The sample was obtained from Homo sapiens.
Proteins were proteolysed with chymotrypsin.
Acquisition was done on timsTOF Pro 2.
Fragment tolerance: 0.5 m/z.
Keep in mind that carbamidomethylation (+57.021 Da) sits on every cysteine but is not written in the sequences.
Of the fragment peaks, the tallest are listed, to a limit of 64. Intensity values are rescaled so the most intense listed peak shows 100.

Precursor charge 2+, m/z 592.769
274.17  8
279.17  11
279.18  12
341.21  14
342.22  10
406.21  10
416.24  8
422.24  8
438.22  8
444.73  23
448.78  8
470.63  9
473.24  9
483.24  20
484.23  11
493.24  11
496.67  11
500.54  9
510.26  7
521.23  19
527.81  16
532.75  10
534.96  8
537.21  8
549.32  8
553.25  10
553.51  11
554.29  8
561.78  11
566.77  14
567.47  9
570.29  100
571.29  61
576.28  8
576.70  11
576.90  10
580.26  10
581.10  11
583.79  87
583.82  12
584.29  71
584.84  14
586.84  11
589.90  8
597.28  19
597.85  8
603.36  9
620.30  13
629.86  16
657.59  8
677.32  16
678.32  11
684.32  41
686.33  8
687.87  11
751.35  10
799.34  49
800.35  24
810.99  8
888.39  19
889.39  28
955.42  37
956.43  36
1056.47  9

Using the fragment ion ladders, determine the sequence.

The precursor appears at m/z 592.769 with charge 2+; its neutral mass is 1183.523 Da.

y series, reading in from the C-terminus, initial value water plus a proton (19.018):
y2 279.18: +260.16 = possibly E + M, or F + L/I, or L/I + M(+15.99), or P + Y
y3 416.24: +137.06 = H
y4 473.24: +57.00 = G
y5 570.29: +97.05 = P
y6 684.32: +114.03 = N
y7 799.34: +115.02 = D
y ion 955.42: +156.08 = possibly R, or G + V
y ion 1056.47: +101.05 = T
From the end of the y ladder to the whole peptide (MH+): 128.06 = K/Q

Partial sequence: (K/Q)T(156.08 Da)DNPGH(260.16 Da).

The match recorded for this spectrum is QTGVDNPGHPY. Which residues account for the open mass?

156.08 Da is GV, whose residues add up to 156.090.
260.16 Da is PY, whose residues add up to 260.116.
Its calculated mass is 1183.526 Da, and the precursor gives 1183.523.

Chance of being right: 0.99
Assigned peaks: 279.18 [y(2)+], 416.24 [y(3)+], 473.24 [y(4)+], 570.29 [y(5)+], 684.32 [y(6)+], 799.34 [y(7)+], 955.42 [y(9)+], 1056.47 [y(10)+], 483.24 [b(5)-H2O+], 597.28 [b(6)-H2O+], 751.35 [b(8)-H2O+], 888.39 [b(9)-H2O+], 889.39 [b(9)-NH3+], 583.79 [parent-H2O++], 800.35 [y(7)+ isotope]